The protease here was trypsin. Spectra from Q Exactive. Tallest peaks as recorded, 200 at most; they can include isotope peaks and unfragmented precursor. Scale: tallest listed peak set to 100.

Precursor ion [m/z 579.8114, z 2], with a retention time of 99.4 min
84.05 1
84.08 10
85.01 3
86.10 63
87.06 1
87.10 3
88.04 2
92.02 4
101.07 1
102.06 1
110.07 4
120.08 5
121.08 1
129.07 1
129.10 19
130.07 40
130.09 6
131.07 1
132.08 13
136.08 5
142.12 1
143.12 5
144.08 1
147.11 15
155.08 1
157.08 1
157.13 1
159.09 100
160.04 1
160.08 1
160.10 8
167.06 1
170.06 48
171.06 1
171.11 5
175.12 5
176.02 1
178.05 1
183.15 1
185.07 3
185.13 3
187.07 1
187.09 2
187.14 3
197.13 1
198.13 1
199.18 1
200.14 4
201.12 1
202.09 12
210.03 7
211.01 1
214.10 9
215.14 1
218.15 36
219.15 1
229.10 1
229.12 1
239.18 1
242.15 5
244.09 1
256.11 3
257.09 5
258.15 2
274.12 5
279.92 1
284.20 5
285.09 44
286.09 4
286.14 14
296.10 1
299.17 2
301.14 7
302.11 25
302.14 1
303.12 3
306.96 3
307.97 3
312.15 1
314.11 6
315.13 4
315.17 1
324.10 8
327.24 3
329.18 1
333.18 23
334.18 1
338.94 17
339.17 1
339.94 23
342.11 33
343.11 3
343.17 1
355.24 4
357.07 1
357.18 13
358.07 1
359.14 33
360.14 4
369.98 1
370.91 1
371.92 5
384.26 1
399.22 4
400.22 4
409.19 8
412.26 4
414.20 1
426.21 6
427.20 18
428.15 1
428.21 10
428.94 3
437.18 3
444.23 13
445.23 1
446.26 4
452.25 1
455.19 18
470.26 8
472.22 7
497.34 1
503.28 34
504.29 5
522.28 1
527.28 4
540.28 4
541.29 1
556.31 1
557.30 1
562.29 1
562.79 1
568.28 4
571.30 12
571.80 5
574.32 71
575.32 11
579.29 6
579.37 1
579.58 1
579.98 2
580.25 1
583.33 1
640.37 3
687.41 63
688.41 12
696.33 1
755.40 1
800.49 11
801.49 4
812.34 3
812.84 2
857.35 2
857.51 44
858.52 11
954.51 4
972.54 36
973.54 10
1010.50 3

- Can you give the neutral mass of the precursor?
  The calculation (m/z − 1.00728) × 2 returns 1157.608 Da.

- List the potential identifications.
  - WDGLIAGIDAK [high]

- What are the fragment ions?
  147.11 -> y1, 218.15 -> y2, 333.18 -> y3, 446.26 -> y4, 503.28 -> y5, 574.32 -> y6, 687.41 -> y7, 800.49 -> y8, 857.51 -> y9, 972.54 -> y10, 302.11 -> b2, 359.14 -> b3, 472.22 -> b4, 129.10 -> y1-H2O, 130.09 -> y1-NH3, 200.14 -> y2-H2O, 201.12 -> y2-NH3, 315.17 -> y3-H2O, 556.31 -> y6-H2O, 274.12 -> a2, 444.23 -> a4, 571.30 -> parent-NH3²⁺, 101.07 -> int. AG-CO, 129.07 -> int. AG, 143.12 -> int. GL-CO, 157.13 -> int. IA-CO, 171.11 -> int. GL, 185.13 -> int. IA, 187.07 -> int. DA, 229.12 -> int. ID, 242.15 -> int. IAG, 284.20 -> int. GLI, 286.14 -> int. DGL, 355.24 -> int. GLIA, 357.18 -> int. AGID, 399.22 -> int. DGLI, 84.08 -> Imm-K-NH3, 86.10 -> Imm-L/I, 88.04 -> Imm-D, 159.09 -> Imm-W, 87.10 -> Imm-L/I+i, 160.10 -> Imm-W+i, 219.15 -> y2+i, 303.12 -> b2+i, 334.18 -> y3+i, 360.14 -> b3+i, 445.23 -> a4+i, 504.29 -> y5+i, 571.80 -> parent-NH3²⁺+i, 575.32 -> y6+i, 688.41 -> y7+i, 858.52 -> y9+i, 973.54 -> y10+i

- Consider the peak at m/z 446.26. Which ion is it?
  At m/z 446.26 the ion is y4, which denotes the last 4 residues (IDAK), charge 1+.